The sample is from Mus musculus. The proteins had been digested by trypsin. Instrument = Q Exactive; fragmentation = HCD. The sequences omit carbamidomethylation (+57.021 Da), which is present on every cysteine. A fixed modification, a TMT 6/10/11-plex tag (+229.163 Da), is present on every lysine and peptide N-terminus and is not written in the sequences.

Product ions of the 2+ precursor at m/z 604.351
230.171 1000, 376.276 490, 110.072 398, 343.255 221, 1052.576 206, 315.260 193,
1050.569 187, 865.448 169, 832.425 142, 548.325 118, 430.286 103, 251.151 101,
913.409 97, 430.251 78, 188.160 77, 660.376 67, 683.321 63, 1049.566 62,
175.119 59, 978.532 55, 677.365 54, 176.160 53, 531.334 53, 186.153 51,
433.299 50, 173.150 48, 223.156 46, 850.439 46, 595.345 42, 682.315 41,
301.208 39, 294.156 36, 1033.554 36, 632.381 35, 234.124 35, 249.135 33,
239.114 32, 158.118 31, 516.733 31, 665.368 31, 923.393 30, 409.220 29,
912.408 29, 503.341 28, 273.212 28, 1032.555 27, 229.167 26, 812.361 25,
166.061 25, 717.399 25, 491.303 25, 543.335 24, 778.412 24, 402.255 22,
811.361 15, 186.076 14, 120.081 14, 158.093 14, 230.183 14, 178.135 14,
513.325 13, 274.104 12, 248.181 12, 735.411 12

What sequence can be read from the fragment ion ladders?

From precursor m/z 604.351 and charge 2+, the neutral mass comes to 1206.687 Da.

y ladder from the C-terminus, baseline water + proton = 19.018:
y1 376.276: +357.258 = K(+229.16)
y2 491.303: +115.027 = D
y3 548.325: +57.022 = G
y4 677.365: +129.040 = E
y5 778.412: +101.047 = T
y6 865.448: +87.036 = S
The gap from the last y ion to the whole peptide (MH+) is 342.25, which corresponds to L/I with the terminal +229.16

Series: b; read from: N-terminus; start: a proton (1.007):
b1 343.255: +342.248 = L/I with the terminal +229.16
b2 430.286: +87.031 = S
b3 531.334: +101.048 = T
b4 660.376: +129.042 = E
b5 717.399: +57.023 = G
b6 832.425: +115.026 = D
Last b ion to whole peptide (MH+, less water): 357.26 = K(+229.16)

The peptide in the match is ISTEGDK, at 1206.686 Da by calculation. Caveat: nothing in these steps tells L from I.

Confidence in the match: 99%
Fragment assignments: whole tag 230.17 | a1+ 315.26 | b1+ 343.26 | y1+ 376.28 | b2+ 430.29 | y2+ 491.30 | a3+ 503.34 | b3-H2O+ 513.33 | b3+ 531.33 | y3+ 548.33 | p-H2O++ 595.35 | a4+ 632.38 | b4+ 660.38 | y4+ 677.37 | b5+ 717.40 | y5+ 778.41 | b6+ 832.43 | y6+ 865.45